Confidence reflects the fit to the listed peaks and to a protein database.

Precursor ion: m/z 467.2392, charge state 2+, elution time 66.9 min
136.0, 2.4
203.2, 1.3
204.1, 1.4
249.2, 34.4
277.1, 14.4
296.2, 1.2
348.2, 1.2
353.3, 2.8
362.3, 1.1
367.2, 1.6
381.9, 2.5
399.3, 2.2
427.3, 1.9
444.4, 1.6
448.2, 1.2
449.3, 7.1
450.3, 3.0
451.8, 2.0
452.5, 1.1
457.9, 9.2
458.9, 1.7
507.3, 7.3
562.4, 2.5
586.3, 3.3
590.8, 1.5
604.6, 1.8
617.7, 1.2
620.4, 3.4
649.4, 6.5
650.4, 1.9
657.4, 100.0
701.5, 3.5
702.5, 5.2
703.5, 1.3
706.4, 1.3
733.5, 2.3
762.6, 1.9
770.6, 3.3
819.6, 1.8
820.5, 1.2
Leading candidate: YIAEFYK - 0.80
Neutral mass: 932.464 Da
What each peak is:
136.0, 2.4 "?"
203.2, 1.3 "?"
204.1, 1.4 "?"
249.2, 34.4 "a2"
277.1, 14.4 "b2"
296.2, 1.2 "?"
348.2, 1.2 "?"
353.3, 2.8 "?"
362.3, 1.1 "?"
367.2, 1.6 "?"
381.9, 2.5 "?"
399.3, 2.2 "?"
427.3, 1.9 "?"
444.4, 1.6 "?"
448.2, 1.2 "?"
449.3, 7.1 "a4"
450.3, 3.0 "?"
451.8, 2.0 "?"
452.5, 1.1 "?"
457.9, 9.2 "parent-H2O++"
458.9, 1.7 "?"
507.3, 7.3 "?"
562.4, 2.5 "?"
586.3, 3.3 "y4"
590.8, 1.5 "?"
604.6, 1.8 "?"
617.7, 1.2 "?"
620.4, 3.4 "?"
649.4, 6.5 "?"
650.4, 1.9 "?"
657.4, 100.0 "y5"
701.5, 3.5 "?"
702.5, 5.2 "?"
703.5, 1.3 "?"
706.4, 1.3 "?"
733.5, 2.3 "?"
762.6, 1.9 "?"
770.6, 3.3 "y6"
819.6, 1.8 "?"
820.5, 1.2 "?"

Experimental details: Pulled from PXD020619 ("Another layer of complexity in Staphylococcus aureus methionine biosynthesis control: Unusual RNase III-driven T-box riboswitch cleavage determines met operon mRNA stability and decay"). Species sampled: Staphylococcus aureus subsp. aureus str. Newman. enzyme=trypsin. Ion dissociation was performed by CID. Expect fragment mass errors of up to 0.5 m/z.